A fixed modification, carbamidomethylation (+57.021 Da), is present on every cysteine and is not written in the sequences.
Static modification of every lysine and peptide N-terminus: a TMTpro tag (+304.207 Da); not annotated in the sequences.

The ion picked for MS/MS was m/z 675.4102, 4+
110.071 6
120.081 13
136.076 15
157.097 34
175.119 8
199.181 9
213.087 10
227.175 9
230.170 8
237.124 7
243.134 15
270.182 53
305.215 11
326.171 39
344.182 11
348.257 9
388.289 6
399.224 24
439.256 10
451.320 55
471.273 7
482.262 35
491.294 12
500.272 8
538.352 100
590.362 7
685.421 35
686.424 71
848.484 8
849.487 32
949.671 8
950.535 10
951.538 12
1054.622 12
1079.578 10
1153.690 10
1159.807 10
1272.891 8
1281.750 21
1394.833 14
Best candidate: EVLASHLVQLIPILVNGM[+15.9949]K, very likely, 90%
Modifications: oxidation on M18
Monoisotopic mass: 2697.6112 Da
Matched intensity: 19%
From protein: Transportin 2 (Tnpo2, D3ZER6)
Protein's organism: Rattus norvegicus
Neutral mass: 2697.612 Da
Order not fixed by the main ion series: E1-H6, I11-I13, L14-M18
Marked peaks: y1 = 451.320, b9 = 1281.750, b10 = 1394.833, y6^2+ = 491.294, b7 = 1054.622, cleaved tag = 305.215, b8 = 1153.690, b6^2+ = 471.273, H immonium = 110.071

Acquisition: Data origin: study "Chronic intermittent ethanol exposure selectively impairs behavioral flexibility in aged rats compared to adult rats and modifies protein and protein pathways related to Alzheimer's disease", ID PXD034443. The sample under study is from Rattus norvegicus. Sample conditions: material: hippocampus; time: aged (70 weeks old at start); tmt mix: ethanol gavage and water gavage rats; fraction: 7. The digest was prepared with trypsin. Acquired on Q Exactive HF.